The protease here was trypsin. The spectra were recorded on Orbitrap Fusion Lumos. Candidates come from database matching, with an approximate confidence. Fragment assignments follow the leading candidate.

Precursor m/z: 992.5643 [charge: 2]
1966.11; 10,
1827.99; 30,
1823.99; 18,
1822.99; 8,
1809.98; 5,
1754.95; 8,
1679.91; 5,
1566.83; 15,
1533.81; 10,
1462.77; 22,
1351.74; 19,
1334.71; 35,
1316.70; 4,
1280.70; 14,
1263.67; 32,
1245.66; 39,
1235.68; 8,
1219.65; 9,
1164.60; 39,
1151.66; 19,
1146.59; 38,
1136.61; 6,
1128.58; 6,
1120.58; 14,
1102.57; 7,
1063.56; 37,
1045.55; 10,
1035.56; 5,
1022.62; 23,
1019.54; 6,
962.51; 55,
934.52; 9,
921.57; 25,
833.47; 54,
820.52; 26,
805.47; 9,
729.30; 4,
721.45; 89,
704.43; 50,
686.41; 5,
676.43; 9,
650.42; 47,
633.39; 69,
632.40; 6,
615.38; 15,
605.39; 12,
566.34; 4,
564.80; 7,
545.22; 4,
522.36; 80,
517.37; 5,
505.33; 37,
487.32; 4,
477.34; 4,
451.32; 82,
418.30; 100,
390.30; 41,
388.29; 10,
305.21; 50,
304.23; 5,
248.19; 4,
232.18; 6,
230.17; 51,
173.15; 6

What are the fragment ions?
[(451.32, "y1 +K[TMTpro]"), (522.36, "y2 +A"), (650.42, "y3 +Q"), (721.45, "y4 +A"), (820.52, "y5 +V"), (921.57, "y6 +T"), (1022.62, "y7 +T"), (1151.66, "y8 +E"), (1280.70, "y9 +E"), (1351.74, "y10 +A"), (1566.83, "y12 +SQ"), (418.30, "b1 +[TMTpro]-L"), (505.33, "b2 +S"), (633.39, "b3 +Q"), (704.43, "b4 +A"), (833.47, "b5 +E"), (962.51, "b6 +E"), (1063.56, "b7 +T"), (1164.60, "b8 +T"), (1263.67, "b9 +V"), (1334.71, "b10 +A"), (1462.77, "b11 +Q"), (1533.81, "b12 +A"), (632.40, "y3-H2O"), (487.32, "b2-H2O"), (615.38, "b3-H2O"), (686.41, "b4-H2O"), (1045.55, "b7-H2O"), (1146.59, "b8-H2O"), (1245.66, "b9-H2O"), (1316.70, "b10-H2O"), (390.30, "a1"), (477.34, "a2"), (605.39, "a3"), (676.43, "a4"), (805.47, "a5"), (934.52, "a6"), (1035.56, "a7"), (1136.61, "a8"), (1235.68, "a9"), (305.21, "intact tag")]

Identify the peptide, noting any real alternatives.
[TMTpro]-LSQAEETTVAQAK[TMTpro]
Conf.: near certain, 99%
Competing matches: none in contention